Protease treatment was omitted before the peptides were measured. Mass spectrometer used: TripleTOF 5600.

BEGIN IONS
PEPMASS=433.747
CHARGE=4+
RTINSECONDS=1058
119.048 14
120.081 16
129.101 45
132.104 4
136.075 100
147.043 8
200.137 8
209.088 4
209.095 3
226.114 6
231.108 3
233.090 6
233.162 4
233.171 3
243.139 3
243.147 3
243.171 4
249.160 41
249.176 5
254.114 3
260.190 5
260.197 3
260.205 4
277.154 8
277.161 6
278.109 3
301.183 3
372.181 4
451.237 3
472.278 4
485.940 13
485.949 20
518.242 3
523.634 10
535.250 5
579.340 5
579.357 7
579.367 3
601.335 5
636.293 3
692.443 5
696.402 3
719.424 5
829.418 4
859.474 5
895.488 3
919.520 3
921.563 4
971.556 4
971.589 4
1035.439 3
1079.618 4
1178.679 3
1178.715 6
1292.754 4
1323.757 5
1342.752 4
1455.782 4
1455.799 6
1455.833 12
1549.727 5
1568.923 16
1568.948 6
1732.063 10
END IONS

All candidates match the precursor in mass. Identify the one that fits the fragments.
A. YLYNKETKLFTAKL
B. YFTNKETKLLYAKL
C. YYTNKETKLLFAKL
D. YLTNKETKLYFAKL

A, peptide YLYNKETKLFTAKL.

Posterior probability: 99%
Labelled peaks: y1 at 132.10; y2 at 260.20; y5 at 579.36; y6 at 692.44; y8 at 921.56; y10 at 1178.72; y11 at 1292.75; y12 at 1455.83; y12^3 at 485.95; y13 at 1568.92; y13^3 at 523.63; b2 at 277.15; y2-17 at 243.17; y12-18^2 at 719.42; b12-17 at 1455.78; a2 at 249.16; int. AK at 200.14; int. NK at 243.15; int. TAK at 301.18; int. ETKL at 472.28; int. YNKE at 535.25; imm. F at 120.08; imm. Y at 136.08